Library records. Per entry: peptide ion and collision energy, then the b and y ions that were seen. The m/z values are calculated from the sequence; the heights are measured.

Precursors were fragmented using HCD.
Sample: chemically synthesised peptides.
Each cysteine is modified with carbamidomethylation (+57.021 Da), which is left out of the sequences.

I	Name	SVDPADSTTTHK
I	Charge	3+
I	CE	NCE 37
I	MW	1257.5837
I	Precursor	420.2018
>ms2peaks
picco 147.113 int. 23 y(1)
picco 187.108 int. 79 b(2)
picco 284.172 int. 100 y(2)
picco 294.161 int. 2 y(5)++
picco 302.135 int. 20 b(3)
picco 337.677 int. 4 y(6)++
picco 385.219 int. 46 y(3)
picco 395.190 int. 3 y(7)++
picco 430.709 int. 2 y(8)++
picco 470.225 int. 8 b(5)
picco 479.235 int. 25 y(9)++
picco 486.267 int. 39 y(4)
picco 587.315 int. 24 y(5)
picco 674.347 int. 57 y(6)
picco 789.374 int. 70 y(7)
picco 860.411 int. 67 y(8)
picco 957.464 int. 4 y(9)
//

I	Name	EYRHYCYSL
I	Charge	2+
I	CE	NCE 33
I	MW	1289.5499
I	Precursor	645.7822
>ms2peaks
picco 110.071 int. 3 immonium H
picco 132.102 int. 16 y(1)
picco 219.134 int. 43 y(2)
picco 375.172 int. 16 b(5)++
picco 382.197 int. 5 y(3)
picco 449.214 int. 31 b(3)
picco 455.187 int. 100 b(6)++
picco 536.719 int. 18 b(7)++
picco 580.235 int. 19 b(8)++
picco 586.273 int. 48 b(4)
picco 749.337 int. 59 b(5)
picco 909.367 int. 44 b(6)
picco 1072.431 int. 14 b(7)
picco 1159.463 int. 6 b(8)
//

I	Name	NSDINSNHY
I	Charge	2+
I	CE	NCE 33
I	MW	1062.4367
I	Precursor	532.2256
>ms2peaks
picco 182.081 int. 8 y(1)
picco 202.082 int. 81 b(2)
picco 317.109 int. 32 b(3)
picco 319.140 int. 56 y(2)
picco 374.175 int. 3 y(6)++
picco 430.193 int. 6 b(4)
picco 433.183 int. 17 y(3)
picco 520.215 int. 37 y(4)
picco 544.236 int. 3 b(5)
picco 634.258 int. 100 y(5)
picco 747.342 int. 51 y(6)
picco 862.369 int. 62 y(7)
picco 949.401 int. 17 y(8)
//

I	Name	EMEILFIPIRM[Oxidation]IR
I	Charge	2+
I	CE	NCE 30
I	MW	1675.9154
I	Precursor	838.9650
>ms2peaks
picco 175.119 int. 100 y(1)
picco 261.090 int. 43 b(2)
picco 390.133 int. 71 b(3)
picco 503.217 int. 67 b(4)
picco 616.301 int. 30 b(5)
picco 644.402 int. 70 y(10)++
picco 763.370 int. 77 b(6)
picco 774.444 int. 88 y(12)++
picco 801.476 int. 30 y(6)
picco 876.454 int. 18 b(7)
//

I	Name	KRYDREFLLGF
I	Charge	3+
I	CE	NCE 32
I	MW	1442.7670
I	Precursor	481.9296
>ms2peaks
picco 166.086 int. 99 y(1)
picco 223.108 int. 52 y(2)
picco 285.203 int. 2 b(2)
picco 336.192 int. 1 y(3)
picco 360.201 int. 3 b(5)++
picco 424.722 int. 11 b(6)++
picco 498.257 int. 37 b(7)++
picco 498.761 int. 17 y(8)++
picco 554.799 int. 100 b(8)++
picco 563.294 int. 8 b(4)
picco 611.341 int. 59 b(9)++
picco 639.851 int. 97 b(10)++
picco 995.506 int. 2 b(7)
picco 996.515 int. 1 y(8)
picco 1108.590 int. 2 b(8)
//

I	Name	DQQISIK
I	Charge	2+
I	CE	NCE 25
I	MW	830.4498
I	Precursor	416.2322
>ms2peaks
picco 147.113 int. 40 y(1)
picco 230.660 int. 1 y(4)++
picco 244.093 int. 59 b(2)
picco 260.197 int. 16 y(2)
picco 294.689 int. 1 y(5)++
picco 347.229 int. 81 y(3)
picco 358.719 int. 6 y(6)++
picco 372.151 int. 26 b(3)
picco 460.313 int. 55 y(4)
picco 485.235 int. 5 b(4)
picco 572.267 int. 2 b(5)
picco 588.372 int. 100 y(5)
picco 685.352 int. 1 b(6)
picco 716.430 int. 1 y(6)
//

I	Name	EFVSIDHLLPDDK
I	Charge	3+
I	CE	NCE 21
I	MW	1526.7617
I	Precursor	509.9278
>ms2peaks
picco 147.113 int. 2 y(1)
picco 237.613 int. 1 y(4)++
picco 262.140 int. 7 y(2)
picco 277.118 int. 4 b(2)
picco 419.227 int. 3 y(7)++
picco 474.219 int. 14 y(4)
picco 476.740 int. 17 y(8)++
picco 533.282 int. 20 y(9)++
picco 576.798 int. 100 y(10)++
picco 587.304 int. 2 y(5)
picco 626.333 int. 31 y(11)++
picco 699.867 int. 1 y(12)++
picco 700.388 int. 2 y(6)
//

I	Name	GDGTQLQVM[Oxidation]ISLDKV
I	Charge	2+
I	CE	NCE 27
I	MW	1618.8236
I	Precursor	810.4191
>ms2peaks
picco 173.056 int. 7 b(2)
picco 230.077 int. 7 b(3)
picco 246.181 int. 26 y(2)
picco 331.125 int. 14 b(4)
picco 361.208 int. 33 y(3)
picco 474.292 int. 22 y(4)
picco 561.324 int. 75 y(5)
picco 572.267 int. 25 b(6)
picco 645.360 int. 8 y(11)++
picco 674.408 int. 23 y(6)
picco 695.884 int. 8 y(12)++
picco 700.326 int. 17 b(7)
picco 724.395 int. 7 y(13)++
picco 799.394 int. 16 b(8)
picco 821.444 int. 58 y(7)
picco 920.512 int. 67 y(8)
picco 946.430 int. 10 b(9)
picco 1048.571 int. 100 y(9)
picco 1059.514 int. 12 b(10)
picco 1161.655 int. 90 y(10)
picco 1289.713 int. 29 y(11)
//

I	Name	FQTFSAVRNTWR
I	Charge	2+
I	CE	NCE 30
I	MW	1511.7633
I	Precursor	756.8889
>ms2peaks
picco 175.119 int. 100 y(1)
picco 276.134 int. 91 b(2)
picco 361.198 int. 19 y(2)
picco 377.182 int. 28 b(3)
picco 462.246 int. 22 y(3)
picco 576.289 int. 29 y(4)
picco 619.325 int. 24 y(10)++
picco 683.355 int. 12 y(11)++
picco 937.489 int. 19 b(8)
picco 1152.580 int. 22 b(10)
picco 1237.644 int. 7 y(10)
picco 1338.659 int. 43 b(11)
//

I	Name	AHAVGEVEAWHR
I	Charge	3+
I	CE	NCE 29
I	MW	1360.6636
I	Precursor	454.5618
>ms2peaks
picco 175.119 int. 37 y(1)
picco 209.103 int. 79 b(2)
picco 249.632 int. 12 y(3)++
picco 280.140 int. 30 b(3)
picco 283.140 int. 7 b(6)++
picco 285.151 int. 12 y(4)++
picco 312.178 int. 30 y(2)
picco 349.672 int. 23 y(5)++
picco 379.209 int. 15 b(4)
picco 397.196 int. 8 b(8)++
picco 399.206 int. 22 y(6)++
picco 436.230 int. 18 b(5)
picco 492.238 int. 26 y(8)++
picco 498.257 int. 56 y(3)
picco 541.773 int. 22 y(9)++
picco 565.273 int. 100 b(6)
picco 569.294 int. 93 y(4)
picco 577.291 int. 38 y(10)++
picco 664.341 int. 42 b(7)
picco 698.337 int. 69 y(5)
picco 793.384 int. 15 b(8)
picco 797.405 int. 20 y(6)
picco 864.421 int. 13 b(9)
picco 983.469 int. 23 y(8)
//